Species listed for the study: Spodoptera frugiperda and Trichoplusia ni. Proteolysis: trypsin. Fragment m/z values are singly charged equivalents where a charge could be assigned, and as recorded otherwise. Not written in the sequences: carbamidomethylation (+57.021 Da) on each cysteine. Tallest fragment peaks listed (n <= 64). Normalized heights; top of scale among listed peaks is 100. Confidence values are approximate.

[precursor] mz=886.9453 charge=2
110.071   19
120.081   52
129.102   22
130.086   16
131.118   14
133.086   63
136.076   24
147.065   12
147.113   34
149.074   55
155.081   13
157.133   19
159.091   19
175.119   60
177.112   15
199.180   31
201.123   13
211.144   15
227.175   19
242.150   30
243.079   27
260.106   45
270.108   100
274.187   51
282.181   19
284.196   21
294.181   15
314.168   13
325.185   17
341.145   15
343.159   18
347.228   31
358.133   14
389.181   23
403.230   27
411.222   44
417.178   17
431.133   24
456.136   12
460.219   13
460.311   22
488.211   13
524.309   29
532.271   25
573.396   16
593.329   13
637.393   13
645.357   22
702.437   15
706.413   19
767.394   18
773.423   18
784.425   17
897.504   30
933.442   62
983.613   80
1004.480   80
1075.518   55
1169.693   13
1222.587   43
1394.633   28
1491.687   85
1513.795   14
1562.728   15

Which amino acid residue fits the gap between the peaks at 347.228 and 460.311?
The two peaks differ by 113.083; this matches leucine or isoleucine (L/I), residue mass 113.084.

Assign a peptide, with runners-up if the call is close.
MQGGDDWPLAEIISIK
Confidence in the match: 99%

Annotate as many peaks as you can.
129.10 [y1-18], 130.09 [y1-17], 147.11 [y1], 159.09 [immonium W], 243.08 [b2-17], 260.11 [b2], 347.23 [y3], 460.31 [y4], 573.40 [y5], 702.44 [y6], 983.61 [y9], 1169.69 [y10], 1513.80 [y14]

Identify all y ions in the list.
y1, y3, y4, y5, y6, y9, y10 and y14.